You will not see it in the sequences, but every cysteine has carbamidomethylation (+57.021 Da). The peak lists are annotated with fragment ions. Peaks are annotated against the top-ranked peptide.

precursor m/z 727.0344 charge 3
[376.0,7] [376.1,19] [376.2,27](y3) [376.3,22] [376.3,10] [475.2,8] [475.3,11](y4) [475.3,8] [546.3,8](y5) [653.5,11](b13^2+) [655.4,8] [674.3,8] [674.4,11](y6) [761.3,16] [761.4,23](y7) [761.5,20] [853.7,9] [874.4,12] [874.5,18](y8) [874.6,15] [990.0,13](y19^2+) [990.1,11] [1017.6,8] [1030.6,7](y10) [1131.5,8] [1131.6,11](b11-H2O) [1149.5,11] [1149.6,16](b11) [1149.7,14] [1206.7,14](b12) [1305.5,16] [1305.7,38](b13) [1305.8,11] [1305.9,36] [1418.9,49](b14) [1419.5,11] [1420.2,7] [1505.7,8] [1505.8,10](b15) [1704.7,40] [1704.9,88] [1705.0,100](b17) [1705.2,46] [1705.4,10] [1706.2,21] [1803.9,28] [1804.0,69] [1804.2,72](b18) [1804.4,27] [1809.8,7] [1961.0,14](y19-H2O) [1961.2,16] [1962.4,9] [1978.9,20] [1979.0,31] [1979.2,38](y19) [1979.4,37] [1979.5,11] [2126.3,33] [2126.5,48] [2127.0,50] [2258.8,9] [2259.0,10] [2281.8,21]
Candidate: TVSLNDAYDAVGVISQAVNN(+0.98)K
Conf.: uncertain, 45%
Could also be: TVSLNDAYDAVGVISQAVN(+0.98)NK (uncertain, 45%)
Localization is not certain.
Precursor neutral mass: 2178.081 Da

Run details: The study covers Mycoplasmoides genitalium G37 and Mycoplasma mycoides subsp. capri str. GM12. Digest: trypsin. Instrument of acquisition: LTQ Orbitrap Velos Pro. Fragment tolerance: 0.5 m/z.